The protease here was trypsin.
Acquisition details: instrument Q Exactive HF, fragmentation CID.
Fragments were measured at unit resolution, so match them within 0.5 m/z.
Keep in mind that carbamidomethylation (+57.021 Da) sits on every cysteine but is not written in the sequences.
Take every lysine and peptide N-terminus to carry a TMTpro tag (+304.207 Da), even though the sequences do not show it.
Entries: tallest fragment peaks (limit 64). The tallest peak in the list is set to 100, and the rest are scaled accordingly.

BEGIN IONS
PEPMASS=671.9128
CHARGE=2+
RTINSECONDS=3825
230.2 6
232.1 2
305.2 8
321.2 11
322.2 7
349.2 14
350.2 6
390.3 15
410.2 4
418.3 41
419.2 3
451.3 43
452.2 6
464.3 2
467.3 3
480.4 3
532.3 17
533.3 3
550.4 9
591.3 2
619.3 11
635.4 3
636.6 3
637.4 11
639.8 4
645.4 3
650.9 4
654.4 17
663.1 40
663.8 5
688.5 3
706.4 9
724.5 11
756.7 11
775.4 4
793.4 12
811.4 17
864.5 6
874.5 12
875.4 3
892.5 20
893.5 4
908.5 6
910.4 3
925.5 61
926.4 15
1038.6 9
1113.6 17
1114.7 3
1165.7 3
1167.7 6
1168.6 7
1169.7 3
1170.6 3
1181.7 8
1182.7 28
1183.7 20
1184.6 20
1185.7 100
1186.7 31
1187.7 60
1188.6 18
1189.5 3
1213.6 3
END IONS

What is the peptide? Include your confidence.
INSSSVK
How sure: firm
Alternatives: nothing close

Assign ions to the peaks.
451.3: y1+
550.4: y2+
637.4: y3+
724.5: y4+
811.4: y5+
925.5: y6+
418.3: b1+
532.3: b2+
619.3: b3+
706.4: b4+
793.4: b5+
892.5: b6+
908.5: y6-NH3+
688.5: b4-H2O+
775.4: b5-H2O+
874.5: b6-H2O+
390.3: a1+
591.3: a3+
864.5: a6+
663.1: precursor-H2O++
419.2: b1+ iso1
452.2: y1+ iso1
893.5: b6+ iso1
926.4: y6+ iso1

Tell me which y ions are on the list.
y1, y2, y3, y4, y5 and y6.